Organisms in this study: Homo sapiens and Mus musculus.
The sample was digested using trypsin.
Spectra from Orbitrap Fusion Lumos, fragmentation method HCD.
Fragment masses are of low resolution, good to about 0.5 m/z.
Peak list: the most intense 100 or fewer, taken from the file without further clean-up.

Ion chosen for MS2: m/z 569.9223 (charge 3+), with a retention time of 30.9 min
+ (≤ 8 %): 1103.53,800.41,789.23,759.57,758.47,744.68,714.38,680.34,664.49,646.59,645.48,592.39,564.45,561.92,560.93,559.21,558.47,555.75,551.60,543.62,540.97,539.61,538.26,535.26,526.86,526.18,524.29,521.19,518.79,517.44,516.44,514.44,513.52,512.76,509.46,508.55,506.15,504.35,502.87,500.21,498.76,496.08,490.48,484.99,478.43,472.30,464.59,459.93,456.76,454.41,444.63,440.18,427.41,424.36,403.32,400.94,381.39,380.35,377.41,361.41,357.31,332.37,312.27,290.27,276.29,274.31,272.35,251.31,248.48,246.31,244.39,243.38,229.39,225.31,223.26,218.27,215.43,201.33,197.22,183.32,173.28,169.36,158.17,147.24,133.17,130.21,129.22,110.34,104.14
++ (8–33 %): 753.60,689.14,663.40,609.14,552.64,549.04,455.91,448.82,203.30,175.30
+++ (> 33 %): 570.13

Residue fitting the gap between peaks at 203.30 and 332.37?
It works out to 129.07, which fits glutamate (E) (residue mass 129.04).

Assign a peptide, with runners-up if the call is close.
{"MAEC[+57.0215]LSESHAQSTTR": "secure, 99%"}

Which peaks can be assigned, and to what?
104.14 [immonium M], 110.34 [immonium H], 175.30 [y1], 203.30 [b2], 276.29 [y2], 332.37 [b3], 377.41 [y3], 400.94 [y7++], 444.63 [y8++], 464.59 [y4], 552.64 [y10++], 592.39 [y5], 609.14 [y11++], 645.48 [y6-H2O], 646.59 [y6-H2O 13C], 663.40 [y6], 664.49 [y6 13C], 689.14 [y12++], 753.60 [y13++], 758.47 [b14-H2O++], 789.23 [y14++], 800.41 [y7], 1103.53 [y10]

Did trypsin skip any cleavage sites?
Missed sites: 0.

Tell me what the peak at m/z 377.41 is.
m/z 377.41 is identified as y3, representing the last 3 residues (TTR), charge 1+.

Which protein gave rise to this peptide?
Potassium voltage-gated channel subfamily V member 2 (Kcnv2, Q8CFS6, Mus musculus), residues 545 to 559.

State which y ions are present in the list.
y1, y2, y3, y4, y5, y6, y7, y8, y10, y11, y12, y13 and y14.